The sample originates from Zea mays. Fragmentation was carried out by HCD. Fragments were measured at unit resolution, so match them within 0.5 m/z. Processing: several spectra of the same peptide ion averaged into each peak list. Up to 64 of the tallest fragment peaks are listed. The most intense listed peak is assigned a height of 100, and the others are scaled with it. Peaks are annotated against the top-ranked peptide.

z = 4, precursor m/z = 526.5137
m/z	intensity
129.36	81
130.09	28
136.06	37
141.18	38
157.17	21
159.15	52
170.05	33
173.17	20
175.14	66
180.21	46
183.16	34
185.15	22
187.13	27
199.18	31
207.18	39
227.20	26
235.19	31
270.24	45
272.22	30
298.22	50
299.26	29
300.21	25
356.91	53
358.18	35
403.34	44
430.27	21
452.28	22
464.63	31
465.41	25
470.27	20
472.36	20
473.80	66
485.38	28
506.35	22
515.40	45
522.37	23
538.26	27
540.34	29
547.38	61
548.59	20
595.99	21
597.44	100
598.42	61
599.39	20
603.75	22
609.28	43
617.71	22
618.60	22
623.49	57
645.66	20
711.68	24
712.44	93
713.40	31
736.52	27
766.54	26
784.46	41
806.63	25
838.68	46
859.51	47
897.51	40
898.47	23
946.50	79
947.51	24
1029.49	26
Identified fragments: y1 +R (175.14), y3 +LD (403.34), y4 +H (540.34), y5 +G (597.44), y6 +D (712.44), y6++ (356.91), y7 +F (859.51), y7++ (430.27), y8 +S (946.50), y8++ (473.80), y9++ +M(ox) (547.38), y10++ +L (603.75), y15++ (838.68), b7 (784.46), b8 +L (897.51), y1-H2O (157.17), b7-H2O (766.54), a2 (272.22), imm W (159.15), y6 iso1 (713.40), b8 iso1 (898.47), y8 iso1 (947.51)
Possible identities:
#1 LWKPDGSLLM(ox)SFDGHLDR: 99%
Monoisotopic mass: 2102.0255 Da
Explained intensity: 43%
Bonds covered: 11 of 17
Stretches of unproven order: L1-K3, P4-S7, L16-D17